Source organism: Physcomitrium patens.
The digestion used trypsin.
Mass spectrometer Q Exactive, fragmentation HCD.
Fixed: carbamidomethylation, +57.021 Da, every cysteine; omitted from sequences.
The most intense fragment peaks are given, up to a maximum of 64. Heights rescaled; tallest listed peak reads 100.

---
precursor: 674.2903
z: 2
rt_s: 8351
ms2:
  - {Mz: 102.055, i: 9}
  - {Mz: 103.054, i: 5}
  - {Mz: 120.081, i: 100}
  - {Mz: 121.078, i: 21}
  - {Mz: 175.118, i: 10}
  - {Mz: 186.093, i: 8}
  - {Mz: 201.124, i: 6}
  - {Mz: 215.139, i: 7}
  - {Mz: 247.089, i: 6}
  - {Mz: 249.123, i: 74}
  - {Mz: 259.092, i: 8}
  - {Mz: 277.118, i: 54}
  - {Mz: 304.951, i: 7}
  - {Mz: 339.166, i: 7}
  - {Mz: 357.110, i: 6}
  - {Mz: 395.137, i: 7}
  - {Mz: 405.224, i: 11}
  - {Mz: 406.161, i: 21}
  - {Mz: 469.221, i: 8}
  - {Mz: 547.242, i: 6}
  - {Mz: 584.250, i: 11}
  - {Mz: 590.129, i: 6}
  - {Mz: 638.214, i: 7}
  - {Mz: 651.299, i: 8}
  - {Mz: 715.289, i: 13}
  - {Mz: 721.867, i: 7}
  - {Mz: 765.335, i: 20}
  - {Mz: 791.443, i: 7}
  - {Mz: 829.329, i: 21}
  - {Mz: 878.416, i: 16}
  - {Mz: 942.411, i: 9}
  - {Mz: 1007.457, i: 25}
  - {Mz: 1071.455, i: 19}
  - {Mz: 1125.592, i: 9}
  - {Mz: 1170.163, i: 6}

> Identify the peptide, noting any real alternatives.
- FEELNMDM[Oxidation]FR 0.99

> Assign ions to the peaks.
102.055 = imm(E), 120.081 = imm(F), 175.118 = y1, 249.123 = a2, 259.092 = int EE, 277.118 = b2, 405.224 = y3-CH4SO, 406.161 = b3, 469.221 = y3, 584.250 = y4, 715.289 = y5, 765.335 = y6-CH4SO, 829.329 = y6, 878.416 = y7-CH4SO, 942.411 = y7, 1007.457 = y8-CH4SO, 1071.455 = y8

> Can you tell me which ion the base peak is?
m/z: 120.081 | Ion: imm(F) | Description: the immonium ion of phenylalanine

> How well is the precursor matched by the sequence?
The error is +1.9 ppm relative to the theoretical m/z of 674.2890.

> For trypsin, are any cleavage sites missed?
No.

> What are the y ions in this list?
y1, y3, y4, y5, y6, y7 and y8.